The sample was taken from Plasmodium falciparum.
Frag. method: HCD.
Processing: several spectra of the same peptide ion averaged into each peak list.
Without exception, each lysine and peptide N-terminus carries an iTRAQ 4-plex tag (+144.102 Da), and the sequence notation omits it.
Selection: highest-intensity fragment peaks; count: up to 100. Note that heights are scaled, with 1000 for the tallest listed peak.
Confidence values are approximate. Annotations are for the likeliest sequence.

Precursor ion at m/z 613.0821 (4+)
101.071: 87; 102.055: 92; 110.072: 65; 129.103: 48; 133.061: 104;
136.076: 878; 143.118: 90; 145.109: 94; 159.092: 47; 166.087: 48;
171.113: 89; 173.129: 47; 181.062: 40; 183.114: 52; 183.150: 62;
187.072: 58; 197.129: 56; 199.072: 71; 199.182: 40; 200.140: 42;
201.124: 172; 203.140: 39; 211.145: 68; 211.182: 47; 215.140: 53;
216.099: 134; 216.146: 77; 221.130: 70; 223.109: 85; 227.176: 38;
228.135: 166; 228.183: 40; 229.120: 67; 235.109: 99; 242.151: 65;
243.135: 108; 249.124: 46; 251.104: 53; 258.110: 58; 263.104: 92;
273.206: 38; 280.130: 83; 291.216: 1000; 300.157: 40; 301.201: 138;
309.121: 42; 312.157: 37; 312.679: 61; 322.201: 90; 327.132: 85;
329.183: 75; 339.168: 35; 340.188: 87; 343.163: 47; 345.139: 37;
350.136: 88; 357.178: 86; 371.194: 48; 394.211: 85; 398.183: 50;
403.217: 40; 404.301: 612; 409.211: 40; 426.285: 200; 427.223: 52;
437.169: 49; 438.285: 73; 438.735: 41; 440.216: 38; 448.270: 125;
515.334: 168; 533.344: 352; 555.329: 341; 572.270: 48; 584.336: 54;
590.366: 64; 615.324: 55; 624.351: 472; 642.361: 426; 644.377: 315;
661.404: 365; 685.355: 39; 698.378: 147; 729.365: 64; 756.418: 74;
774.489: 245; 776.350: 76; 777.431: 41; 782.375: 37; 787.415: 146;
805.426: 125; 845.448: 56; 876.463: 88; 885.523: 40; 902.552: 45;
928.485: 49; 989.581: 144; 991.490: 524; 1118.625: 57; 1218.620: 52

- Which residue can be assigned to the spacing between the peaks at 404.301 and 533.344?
  The two peaks differ by 129.043; this matches glutamate (E), residue mass 129.043.

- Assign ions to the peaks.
  y1 (291.216), immonium Y (136.076), y2 (404.301), b8 (991.490), b5-H2O (624.351), b5 (642.361), y4 (661.404), y3 (533.344), b4 (555.329), y4-NH3 (644.377), y5 (774.489), b3 (426.285), int(DI-CO) (201.124), y3-H2O (515.334), int(IGG) (228.135), y7 (989.581), int(SQ) (216.099), b6 (805.426), int(LE) (243.135), int(YA) (235.109), whole tag (145.109), immonium E (102.055), y4-H2O²⁺ (322.201), int(IG-CO) (143.118), int(IG) (171.113), b7 (876.463), int(YAD) (350.136), int(PLE) (340.188), immonium Q (101.071), int(ADIG) (357.178), int(ESQ-H2O) (327.132), int(SY-CO) (223.109), b1 (216.146), int(SQI) (329.183), int(PL) (211.145), int(DI) (229.120), int(QI) (242.151), int(PL-CO) (183.150), int(AD) (187.072), int(QE) (258.110), y8 (1118.625), int(SY) (251.104), int(LE-CO) (215.140), b11 (1218.620), int(PLES) (427.223), int(SYAD) (437.169), int(IQE) (371.194), int(DIGG) (343.163), y6 (902.552), a6 (777.431), y6-NH3 (885.523), int(ADI) (300.157), y1-H2O (273.206), int(ESQ) (345.139)

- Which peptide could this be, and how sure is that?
  APLESYADIGGLESQIQEIK - 0.99

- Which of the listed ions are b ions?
  b1, b3, b4, b5, b6, b7, b8 and b11.